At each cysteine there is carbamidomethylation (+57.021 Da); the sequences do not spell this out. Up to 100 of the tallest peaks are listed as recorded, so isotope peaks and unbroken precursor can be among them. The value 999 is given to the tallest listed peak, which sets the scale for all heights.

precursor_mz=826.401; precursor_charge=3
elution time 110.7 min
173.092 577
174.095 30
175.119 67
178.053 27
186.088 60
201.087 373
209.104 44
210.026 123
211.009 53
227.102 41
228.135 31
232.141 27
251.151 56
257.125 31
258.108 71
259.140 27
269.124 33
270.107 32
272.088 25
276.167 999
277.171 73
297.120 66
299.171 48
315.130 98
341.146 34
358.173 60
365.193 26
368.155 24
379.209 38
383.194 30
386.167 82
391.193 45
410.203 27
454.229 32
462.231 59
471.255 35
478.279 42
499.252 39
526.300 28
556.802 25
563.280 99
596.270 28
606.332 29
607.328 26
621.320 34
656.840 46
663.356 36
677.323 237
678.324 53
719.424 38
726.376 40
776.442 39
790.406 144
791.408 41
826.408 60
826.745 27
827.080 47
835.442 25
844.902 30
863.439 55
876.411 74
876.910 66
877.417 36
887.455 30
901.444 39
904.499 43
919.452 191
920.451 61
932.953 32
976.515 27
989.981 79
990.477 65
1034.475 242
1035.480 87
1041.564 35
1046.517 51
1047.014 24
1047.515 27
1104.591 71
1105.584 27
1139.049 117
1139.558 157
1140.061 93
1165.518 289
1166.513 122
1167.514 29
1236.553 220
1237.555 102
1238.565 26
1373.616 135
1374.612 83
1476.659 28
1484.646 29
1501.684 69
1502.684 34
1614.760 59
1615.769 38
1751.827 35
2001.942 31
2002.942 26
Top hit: AEGGALNLHLQHAMDELNTADTR
Probability correct: 0.99
Also possible: none
Modified residues: none; Molecular formula: C102H165N33O37S; Share of listed intensity explained: 86%; Bonds covered: 21 of 22; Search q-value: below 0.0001; Protein match: Uncharacterized protein (LtaPh_2719700, A0A640KKQ5); Taxon: Leishmania tarentolae; Measured neutral mass: 2476.181 Da; Order taken from the database: A1-E2
Marked peaks:
173.092 → a2+
174.095 → a2+ 13C
175.119 → y1+
186.088 → internal GGA
201.087 → b2+
209.104 → internal HA
228.135 → internal LN
251.151 → internal LH
258.108 → b3+
259.140 → y2-NH3+
276.167 → y2+
277.171 → y2+ 13C
297.120 → b4-H2O+
299.171 → internal ALN
315.130 → b4+
358.173 → a5+
365.193 → internal NLH
368.155 → b5-H2O+
379.209 → internal HLQ
386.167 → b5+
391.193 → y3+
462.231 → y4+
471.255 → a6+
478.279 → internal LNLH
499.252 → b6+
563.280 → y5+
596.270 → b7-NH3+
621.320 → b12++
656.840 → b13++
677.323 → y6+
678.324 → y6+ 13C
726.376 → b8+
790.406 → y7+
791.408 → y7+ 13C
835.442 → a9+
863.439 → b9+
876.411 → y15++
876.910 → y15++ 13C
877.417 → y15++ 13C2
901.444 → y8-H2O+
919.452 → y8+
920.451 → y8+ 13C
932.953 → y16++
976.515 → b10+
989.981 → y17++
990.477 → y17++ 13C
1034.475 → y9+
1035.480 → y9+ 13C
1046.517 → y18++
1047.014 → y18++ 13C
1047.515 → y18++ 13C2
1104.591 → b11+
1139.049 → y21++
1139.558 → y21++ 13C
1140.061 → y21++ 13C2
1165.518 → y10+
1166.513 → y10+ 13C
1167.514 → y10+ 13C2
1236.553 → y11+
1237.555 → y11+ 13C
1238.565 → y11+ 13C2
1373.616 → y12+
1374.612 → y12+ 13C
1484.646 → y13-NH3+
1501.684 → y13+
1502.684 → y13+ 13C
1614.760 → y14+
1615.769 → y14+ 13C
1751.827 → y15+

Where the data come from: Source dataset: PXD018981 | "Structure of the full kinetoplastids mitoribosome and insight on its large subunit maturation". Organisms in this study: Leishmania tarentolae and Trypanosoma cruzi cruzi. Digestion enzyme: trypsin. The data come from Q Exactive.